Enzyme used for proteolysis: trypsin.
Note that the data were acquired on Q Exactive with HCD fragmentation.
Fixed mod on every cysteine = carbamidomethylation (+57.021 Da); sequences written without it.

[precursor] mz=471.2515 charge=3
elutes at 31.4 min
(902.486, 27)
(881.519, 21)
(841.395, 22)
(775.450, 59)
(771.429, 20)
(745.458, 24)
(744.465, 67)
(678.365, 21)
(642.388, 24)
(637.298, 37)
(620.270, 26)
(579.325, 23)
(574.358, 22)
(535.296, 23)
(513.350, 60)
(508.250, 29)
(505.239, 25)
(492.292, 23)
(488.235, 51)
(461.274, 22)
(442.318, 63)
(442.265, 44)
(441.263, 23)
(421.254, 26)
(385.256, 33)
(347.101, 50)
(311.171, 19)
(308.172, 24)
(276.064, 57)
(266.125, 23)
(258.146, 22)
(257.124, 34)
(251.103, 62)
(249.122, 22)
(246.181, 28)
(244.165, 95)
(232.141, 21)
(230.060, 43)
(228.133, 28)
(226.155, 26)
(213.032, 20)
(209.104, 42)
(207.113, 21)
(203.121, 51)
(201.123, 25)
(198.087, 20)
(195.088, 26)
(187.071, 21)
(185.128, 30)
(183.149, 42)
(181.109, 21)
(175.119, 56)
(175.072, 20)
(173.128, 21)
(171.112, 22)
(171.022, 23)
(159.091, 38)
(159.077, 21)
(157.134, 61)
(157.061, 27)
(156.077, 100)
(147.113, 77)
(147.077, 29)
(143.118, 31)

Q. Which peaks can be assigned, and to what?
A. y1 +K (147.113), y2 +V (246.181), y4 +NT (461.274), y5 +I (574.358), y7 +GL (744.465), y8 +H (881.519), y8(2+) (441.263), b2 +CD (276.064), b3 +A (347.101)

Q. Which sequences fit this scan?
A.
1. CDAIAHGLINTVK: very strong